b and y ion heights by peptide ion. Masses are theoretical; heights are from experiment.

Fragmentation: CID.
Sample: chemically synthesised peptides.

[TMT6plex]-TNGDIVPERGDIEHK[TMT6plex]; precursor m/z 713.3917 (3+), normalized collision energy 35
mass=331.218, height=40 b1
mass=376.276, height=140 y1
mass=435.748, height=10 y5 2+
mass=445.261, height=20 b2
mass=464.258, height=30 y6 2+
mass=502.282, height=30 b3
mass=513.335, height=120 y2
mass=542.309, height=90 y7 2+
mass=606.830, height=130 y8 2+
mass=617.309, height=360 b4
mass=642.377, height=110 y3
mass=655.357, height=160 y9 2+
mass=692.357, height=999 b11 2+
mass=704.891, height=330 y10 2+
mass=730.393, height=70 b5
mass=748.899, height=60 b12 2+
mass=755.461, height=170 y4
mass=761.433, height=559 y11 2+
mass=813.420, height=130 b13 2+
mass=829.462, height=130 b6
mass=847.457, height=80 y13 2+
mass=870.488, height=40 y5
mass=881.950, height=100 b14 2+
mass=904.479, height=80 y14 2+
mass=926.514, height=20 b7
mass=927.510, height=70 y6
mass=1055.557, height=50 b8
mass=1083.611, height=20 y7
mass=1268.680, height=50 b10

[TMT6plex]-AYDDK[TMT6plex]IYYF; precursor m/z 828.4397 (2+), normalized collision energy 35
mass=301.207, height=70 b1
mass=329.150, height=10 y2
mass=464.271, height=60 b2
mass=526.295, height=250 b5 2+
mass=579.298, height=480 b3
mass=582.837, height=519 b6 2+
mass=664.369, height=999 b7 2+
mass=694.325, height=649 b4
mass=745.900, height=949 b8 2+
mass=962.555, height=569 y5
mass=1051.582, height=40 b5
mass=1077.582, height=430 y6
mass=1164.667, height=50 b6
mass=1192.609, height=60 y7
mass=1327.730, height=20 b7
mass=1355.672, height=100 y8

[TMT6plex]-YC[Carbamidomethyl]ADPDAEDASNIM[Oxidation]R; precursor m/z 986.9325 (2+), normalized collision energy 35
mass=393.234, height=20 b1
mass=553.264, height=30 b2
mass=624.301, height=30 b3
mass=707.350, height=140 y6
mass=739.328, height=999 b4
mass=822.377, height=20 y7
mass=951.420, height=230 y8
mass=1022.457, height=170 y9
mass=1151.488, height=40 b8
mass=1234.537, height=609 y11
mass=1266.515, height=200 b9
mass=1337.552, height=20 b10
mass=1349.564, height=20 y12
mass=1420.601, height=10 y13
mass=1580.632, height=20 y14
mass=1651.711, height=10 b13
mass=1798.746, height=20 b14

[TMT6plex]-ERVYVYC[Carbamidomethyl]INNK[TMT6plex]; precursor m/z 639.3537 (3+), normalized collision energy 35
mass=188.642, height=20 y1 2+
mass=245.663, height=40 y2 2+
mass=258.161, height=30 b2 2+
mass=302.684, height=20 y3 2+
mass=359.213, height=90 b1
mass=376.276, height=699 y1
mass=389.226, height=80 b4 2+
mass=438.761, height=80 b5 2+
mass=490.319, height=410 y2
mass=515.314, height=90 b2
mass=520.292, height=230 b6 2+
mass=570.308, height=80 y7 2+
mass=600.308, height=829 b7 2+
mass=604.362, height=849 y3
mass=614.382, height=140 b3
mass=651.839, height=120 y8 2+
mass=656.850, height=330 b8 2+
mass=701.374, height=390 y9 2+
mass=713.871, height=949 b9 2+
mass=717.446, height=290 y4
mass=770.893, height=500 b10 2+
mass=777.446, height=10 b4
mass=779.424, height=999 y10 2+
mass=876.514, height=90 b5
mass=877.476, height=180 y5
mass=1039.577, height=100 b6
mass=1040.540, height=120 y6
mass=1139.608, height=20 y7
mass=1199.608, height=50 b7
mass=1302.671, height=20 y8
mass=1312.692, height=30 b8
mass=1401.740, height=70 y9

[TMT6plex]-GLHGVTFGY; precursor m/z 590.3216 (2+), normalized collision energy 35
mass=182.081, height=24 y1
mass=239.103, height=59 y2
mass=287.192, height=12 b1
mass=297.682, height=178 b4 2+
mass=347.216, height=250 b5 2+
mass=386.171, height=155 y3
mass=397.740, height=440 b6 2+
mass=400.276, height=83 b2
mass=471.274, height=285 b7 2+
mass=487.219, height=202 y4
mass=499.785, height=999 b8 2+
mass=537.335, height=297 b3
mass=594.356, height=48 b4
mass=643.309, height=48 y6
mass=693.424, height=642 b5
mass=780.367, height=48 y7
mass=794.472, height=297 b6
mass=941.541, height=24 b7
mass=998.562, height=12 b8

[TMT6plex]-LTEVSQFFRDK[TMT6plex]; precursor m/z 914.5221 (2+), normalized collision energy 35
mass=343.254, height=210 b1
mass=376.276, height=729 y1
mass=444.302, height=130 b2
mass=491.303, height=150 y2
mass=573.345, height=579 b3
mass=578.819, height=20 y7 2+
mass=628.353, height=230 y8 2+
mass=647.404, height=110 y3
mass=669.374, height=110 b9 2+
mass=672.413, height=290 b4
mass=692.875, height=30 y9 2+
mass=726.888, height=999 b10 2+
mass=743.399, height=110 y10 2+
mass=759.445, height=130 b5
mass=794.472, height=130 y4
mass=887.504, height=200 b6
mass=941.541, height=190 y5
mass=1034.572, height=160 b7
mass=1069.599, height=130 y6
mass=1156.631, height=480 y7
mass=1181.640, height=100 b8
mass=1255.700, height=350 y8
mass=1337.741, height=100 b9
mass=1384.742, height=130 y9
mass=1452.768, height=989 b10
mass=1485.790, height=380 y10

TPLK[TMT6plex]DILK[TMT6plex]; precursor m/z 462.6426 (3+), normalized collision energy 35
mass=199.108, height=10 b2
mass=301.726, height=10 y3 2+
mass=312.192, height=40 b3
mass=335.228, height=200 b4 2+
mass=359.239, height=20 y4 2+
mass=376.276, height=270 y1
mass=392.742, height=350 b5 2+
mass=449.284, height=999 b6 2+
mass=489.360, height=929 y2
mass=505.826, height=110 b7 2+
mass=537.868, height=160 y5 2+
mass=594.410, height=50 y6 2+
mass=602.444, height=90 y3
mass=717.471, height=90 y4
mass=784.477, height=10 b5

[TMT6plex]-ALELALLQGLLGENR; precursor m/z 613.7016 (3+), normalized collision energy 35
mass=289.162, height=95 y2
mass=414.291, height=32 b2
mass=418.204, height=127 y3
mass=443.741, height=63 y8 2+
mass=475.226, height=999 y4
mass=500.283, height=95 y9 2+
mass=543.334, height=48 b3
mass=556.825, height=48 y10 2+
mass=588.310, height=254 y5
mass=592.343, height=127 y11 2+
mass=701.394, height=48 y6
mass=727.455, height=48 b5
mass=758.416, height=222 y7
mass=840.539, height=159 b6
mass=886.474, height=79 y8
mass=953.623, height=48 b7

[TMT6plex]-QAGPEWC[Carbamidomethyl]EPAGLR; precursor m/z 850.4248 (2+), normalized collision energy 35
mass=345.224, height=50 y3
mass=358.229, height=689 b1
mass=401.697, height=40 y7 2+
mass=416.262, height=30 y4
mass=429.266, height=90 b2
mass=486.287, height=230 b3
mass=513.314, height=659 y5
mass=559.258, height=90 y9 2+
mass=583.340, height=30 b4
mass=642.357, height=60 y6
mass=712.383, height=460 b5
mass=802.388, height=549 y7
mass=898.462, height=110 b6
mass=988.467, height=490 y8
mass=1058.493, height=150 b7
mass=1187.535, height=999 b8
mass=1214.562, height=270 y10
mass=1271.584, height=500 y11
mass=1342.621, height=619 y12
mass=1355.625, height=80 b10
mass=1525.731, height=90 b12

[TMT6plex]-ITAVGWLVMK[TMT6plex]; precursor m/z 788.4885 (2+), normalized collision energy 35
mass=343.254, height=225 b1
mass=376.276, height=999 y1
mass=444.302, height=175 b2
mass=481.788, height=50 y6 2+
mass=507.316, height=250 y2
mass=515.339, height=250 b3
mass=531.323, height=100 y7 2+
mass=566.841, height=50 y8 2+
mass=606.385, height=275 y3
mass=614.407, height=375 b4
mass=617.365, height=50 y9 2+
mass=671.429, height=250 b5
mass=719.469, height=275 y4
mass=857.508, height=200 b6
mass=905.548, height=100 y5
mass=962.569, height=524 y6
mass=970.592, height=200 b7
mass=1061.638, height=225 y7
mass=1069.661, height=200 b8
mass=1132.675, height=225 y8
mass=1200.701, height=300 b9
mass=1233.723, height=300 y9

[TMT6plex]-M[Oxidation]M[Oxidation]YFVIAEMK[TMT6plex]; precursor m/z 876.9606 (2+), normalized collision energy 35
mass=376.276, height=500 y1
mass=507.316, height=999 y2
mass=707.396, height=999 y4
mass=820.480, height=500 y5
mass=834.373, height=500 b4

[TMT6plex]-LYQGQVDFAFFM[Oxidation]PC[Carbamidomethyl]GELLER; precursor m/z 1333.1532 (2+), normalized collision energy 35
mass=417.246, height=10 y3
mass=506.318, height=90 b2
mass=530.330, height=70 y4
mass=634.376, height=150 b3
mass=659.372, height=10 y5
mass=691.398, height=80 b4
mass=716.394, height=50 y6
mass=819.456, height=230 b5
mass=874.395, height=10 y14 2+
mass=876.424, height=20 y7
mass=918.525, height=220 b6
mass=973.477, height=519 y8
mass=1016.469, height=50 y17 2+
mass=1033.552, height=999 b7
mass=1120.513, height=90 y9
mass=1180.620, height=220 b8
mass=1251.657, height=300 b9
mass=1267.581, height=90 y10
mass=1398.725, height=240 b10
mass=1414.649, height=100 y11
mass=1485.687, height=70 y12
mass=1545.794, height=240 b11
mass=1632.755, height=290 y13
mass=1692.829, height=140 b12
mass=1747.782, height=80 y14
mass=1846.850, height=30 y15
mass=1949.913, height=10 b14